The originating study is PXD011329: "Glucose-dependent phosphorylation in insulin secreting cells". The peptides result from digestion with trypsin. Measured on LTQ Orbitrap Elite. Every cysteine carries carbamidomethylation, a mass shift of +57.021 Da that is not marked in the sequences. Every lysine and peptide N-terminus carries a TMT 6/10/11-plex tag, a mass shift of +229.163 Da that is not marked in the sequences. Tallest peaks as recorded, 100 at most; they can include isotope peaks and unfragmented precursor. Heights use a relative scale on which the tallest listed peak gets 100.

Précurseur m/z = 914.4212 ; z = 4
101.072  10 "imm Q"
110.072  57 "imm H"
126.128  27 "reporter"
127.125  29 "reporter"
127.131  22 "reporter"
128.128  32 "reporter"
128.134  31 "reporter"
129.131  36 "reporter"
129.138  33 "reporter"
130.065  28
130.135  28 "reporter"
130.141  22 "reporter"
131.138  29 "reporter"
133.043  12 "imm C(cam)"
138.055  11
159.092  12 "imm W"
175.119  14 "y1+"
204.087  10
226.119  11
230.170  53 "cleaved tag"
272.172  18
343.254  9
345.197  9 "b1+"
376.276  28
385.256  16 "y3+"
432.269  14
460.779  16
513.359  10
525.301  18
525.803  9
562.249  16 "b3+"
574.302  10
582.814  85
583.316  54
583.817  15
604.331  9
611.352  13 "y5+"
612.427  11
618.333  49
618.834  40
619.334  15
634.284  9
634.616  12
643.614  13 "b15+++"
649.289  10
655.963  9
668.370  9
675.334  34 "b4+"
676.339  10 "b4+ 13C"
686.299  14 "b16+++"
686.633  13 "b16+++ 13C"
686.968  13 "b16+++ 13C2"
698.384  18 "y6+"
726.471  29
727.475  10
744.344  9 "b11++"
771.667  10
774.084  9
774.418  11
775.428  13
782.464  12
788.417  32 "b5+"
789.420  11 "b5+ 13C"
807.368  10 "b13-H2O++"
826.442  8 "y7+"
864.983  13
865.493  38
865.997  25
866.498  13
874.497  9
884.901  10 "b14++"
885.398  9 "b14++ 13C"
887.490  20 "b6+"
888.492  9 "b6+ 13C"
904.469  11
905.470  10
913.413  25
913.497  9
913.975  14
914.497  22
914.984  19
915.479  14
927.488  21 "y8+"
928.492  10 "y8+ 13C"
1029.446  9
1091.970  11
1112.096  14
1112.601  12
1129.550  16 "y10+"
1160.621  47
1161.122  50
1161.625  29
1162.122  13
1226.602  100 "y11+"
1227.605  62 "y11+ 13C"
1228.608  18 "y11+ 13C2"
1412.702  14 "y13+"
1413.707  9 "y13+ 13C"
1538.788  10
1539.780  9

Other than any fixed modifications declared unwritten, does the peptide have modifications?
No, none to report.

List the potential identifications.
DGCLIVTCHSDGSHCQWSVPSDTQSPEPLR
Assignment confidence: 99%

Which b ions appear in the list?
b1, b3, b4, b5, b6, b11, b14, b15 and b16.

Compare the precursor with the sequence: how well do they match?
The deviation from the calculated m/z of 914.4198 is +1.6 ppm.

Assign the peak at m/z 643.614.
m/z: 643.614 | Ion: b15+++ | Description: the first 15 residues (DGCLIVTCHSDGSHC), charge 3+

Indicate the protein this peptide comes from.
LLGL scribble cell polarity complex component 2 (Llgl2, A0A8I5Y153), residues 292 to 321.